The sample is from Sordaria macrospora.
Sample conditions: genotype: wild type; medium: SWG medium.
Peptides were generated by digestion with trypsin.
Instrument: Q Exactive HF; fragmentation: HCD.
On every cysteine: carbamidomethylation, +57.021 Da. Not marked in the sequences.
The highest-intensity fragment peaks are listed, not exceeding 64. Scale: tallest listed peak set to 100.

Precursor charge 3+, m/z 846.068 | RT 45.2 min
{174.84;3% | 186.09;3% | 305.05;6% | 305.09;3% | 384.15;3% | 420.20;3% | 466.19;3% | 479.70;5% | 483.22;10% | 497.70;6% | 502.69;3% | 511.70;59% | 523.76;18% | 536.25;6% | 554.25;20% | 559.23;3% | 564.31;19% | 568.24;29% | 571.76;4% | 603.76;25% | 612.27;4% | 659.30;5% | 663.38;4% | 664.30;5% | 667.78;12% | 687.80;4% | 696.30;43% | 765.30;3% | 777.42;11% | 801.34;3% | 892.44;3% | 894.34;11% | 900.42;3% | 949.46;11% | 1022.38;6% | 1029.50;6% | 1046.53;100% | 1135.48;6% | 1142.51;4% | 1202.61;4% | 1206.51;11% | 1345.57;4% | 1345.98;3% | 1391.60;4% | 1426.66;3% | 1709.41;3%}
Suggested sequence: (fo)-SVEM(ox)HHEQLAQGVPGDNVGFNVK - moderate, 80%; else S(fo)VEM(ox)HHEQLAQGVPGDNVGFNVK - very weak, 5%
Taxon: Sordaria macrospora
Neutral mass: 2535.182 Da
Peak identities under the best match: 186.09 internal QG; 384.15 internal PGDN; 483.22 internal PGDNV; 502.69 b8-H2O^2; 511.70 b8^2; 523.76 y10^2; 559.23 b9-H2O^2; 564.31 y5; 568.24 b9^2; 603.76 b10^2; 663.38 y6; 667.78 b11^2; 687.80 b12-NH3^2; 696.30 b12^2; 765.30 b6; 777.42 y7; 892.44 y8; 894.34 b7; 949.46 y9; 1022.38 b8; 1029.50 y10-NH3; 1046.53 y10; 1135.48 b9; 1142.51 b10-CH4SO; 1202.61 y12; 1206.51 b10; 1391.60 b12; 1426.66 b13-CH4SO